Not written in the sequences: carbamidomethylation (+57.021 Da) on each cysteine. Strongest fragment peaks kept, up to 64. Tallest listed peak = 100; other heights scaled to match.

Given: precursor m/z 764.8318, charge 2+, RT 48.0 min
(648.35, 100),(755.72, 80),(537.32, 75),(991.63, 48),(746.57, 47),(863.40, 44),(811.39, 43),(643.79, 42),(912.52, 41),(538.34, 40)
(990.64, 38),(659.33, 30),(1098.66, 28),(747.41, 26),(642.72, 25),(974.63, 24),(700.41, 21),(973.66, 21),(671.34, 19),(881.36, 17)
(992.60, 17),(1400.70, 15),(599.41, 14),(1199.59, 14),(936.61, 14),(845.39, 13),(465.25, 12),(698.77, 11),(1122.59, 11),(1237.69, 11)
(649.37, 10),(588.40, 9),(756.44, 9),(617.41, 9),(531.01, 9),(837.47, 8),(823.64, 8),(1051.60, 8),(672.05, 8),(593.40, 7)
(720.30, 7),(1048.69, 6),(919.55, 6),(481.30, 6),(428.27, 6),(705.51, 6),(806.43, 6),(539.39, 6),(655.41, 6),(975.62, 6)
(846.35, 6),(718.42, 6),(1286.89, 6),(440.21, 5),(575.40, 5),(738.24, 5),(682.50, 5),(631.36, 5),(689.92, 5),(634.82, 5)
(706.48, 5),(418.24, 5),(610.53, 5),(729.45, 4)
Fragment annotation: 648.35 (y6); 811.39 (y7); 912.52 (y8); 1098.66 (y9); 1199.59 (y10); 617.41 (b6); 718.42 (b7); 881.36 (b8); 631.36 (y6-NH3); 655.41 (y11-H2O^2+); 599.41 (b6-H2O); 700.41 (b7-H2O); 863.40 (b8-H2O); 755.72 (p-H2O^2+); 649.37 (y6 isotope)
Suggested sequence: GGSQTWTYPSDSDK (fairly high, 90%)
Elemental formula: C65H93N17O26 | Error: +0.8 ppm | Intensity explained: 38% | Bonds covered: 5 of 13 | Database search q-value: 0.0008 | Source protein: tRNA nuclease WapA (wapA, Q07833) | Residues: 1799-1812 | Protein's organism: Bacillus subtilis

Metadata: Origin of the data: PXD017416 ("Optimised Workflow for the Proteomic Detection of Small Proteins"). Species of origin: Bacillus subtilis subsp. subtilis str. 168. Conditions of this sample: strain: 168 trp+; material: cells; extract: trypsin digest; method: LTQ Orbitrap Elite, CID. enzyme=trypsin. The peptide ions were fragmented by CID. Expect fragment mass errors of up to 0.5 m/z.